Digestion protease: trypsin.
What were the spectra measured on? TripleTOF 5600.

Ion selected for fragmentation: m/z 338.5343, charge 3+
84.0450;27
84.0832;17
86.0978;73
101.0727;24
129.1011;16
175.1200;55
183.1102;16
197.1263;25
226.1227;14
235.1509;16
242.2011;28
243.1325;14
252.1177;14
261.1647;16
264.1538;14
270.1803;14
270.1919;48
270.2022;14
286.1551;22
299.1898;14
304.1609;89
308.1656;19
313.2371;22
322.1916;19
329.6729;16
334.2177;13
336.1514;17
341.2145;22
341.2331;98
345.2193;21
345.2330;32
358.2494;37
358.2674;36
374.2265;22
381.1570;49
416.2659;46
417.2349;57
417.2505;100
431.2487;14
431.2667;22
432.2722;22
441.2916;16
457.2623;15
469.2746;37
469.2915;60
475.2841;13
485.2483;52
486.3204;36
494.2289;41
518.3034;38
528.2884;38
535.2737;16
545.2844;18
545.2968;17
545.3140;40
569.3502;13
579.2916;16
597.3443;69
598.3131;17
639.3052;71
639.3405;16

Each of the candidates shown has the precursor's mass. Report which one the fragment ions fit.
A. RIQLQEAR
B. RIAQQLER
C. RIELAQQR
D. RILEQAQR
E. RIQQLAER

Chosen: B (RIAQQLER).

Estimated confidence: very high
Fragment annotation:
y3: 417.2505
b3: 341.2331
y2: 304.1609
imm L/I: 86.0978
b5: 597.3443
b4: 469.2915
y1: 175.1200
b2: 270.1919
y4-NH3: 528.2884
a2: 242.2011
imm E-H2O: 84.0450
imm Q: 101.0727
a3: 313.2371
y2-H2O: 286.1551
y4: 545.2968
b4++: 235.1509
y4-H2O++: 264.1538